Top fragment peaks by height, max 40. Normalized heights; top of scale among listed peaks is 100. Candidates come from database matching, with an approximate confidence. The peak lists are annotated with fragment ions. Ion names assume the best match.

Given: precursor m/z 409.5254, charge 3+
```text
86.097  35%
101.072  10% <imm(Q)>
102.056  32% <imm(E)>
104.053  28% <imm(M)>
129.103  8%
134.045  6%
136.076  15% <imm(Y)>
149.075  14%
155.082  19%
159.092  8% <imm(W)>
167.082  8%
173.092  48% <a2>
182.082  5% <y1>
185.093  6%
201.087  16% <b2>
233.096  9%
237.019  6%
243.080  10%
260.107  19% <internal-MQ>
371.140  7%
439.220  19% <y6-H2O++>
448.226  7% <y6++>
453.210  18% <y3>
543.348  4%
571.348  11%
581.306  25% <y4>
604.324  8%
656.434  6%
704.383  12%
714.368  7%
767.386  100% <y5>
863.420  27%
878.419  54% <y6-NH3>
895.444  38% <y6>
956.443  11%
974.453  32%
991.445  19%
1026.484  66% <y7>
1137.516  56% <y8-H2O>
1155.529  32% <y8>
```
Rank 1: AEMQWKRDY (prob. 99%)
Modified residues: none; Formula: C54H79N15O16S; Precursor error: -0.5 ppm; Matched intensity: 69%; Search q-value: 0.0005

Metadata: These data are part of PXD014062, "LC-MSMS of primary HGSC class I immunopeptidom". The sample comes from Homo sapiens. Experimental condition: material: ovarian tumor tissue; clinical group: high-grade serous ovarian carcinoma; extract: MHC class I immunoprecipitated peptides (W6/32). A protease was not used on the sample before the peptides were measured. The experiment used Q Exactive HF as its mass spectrometer.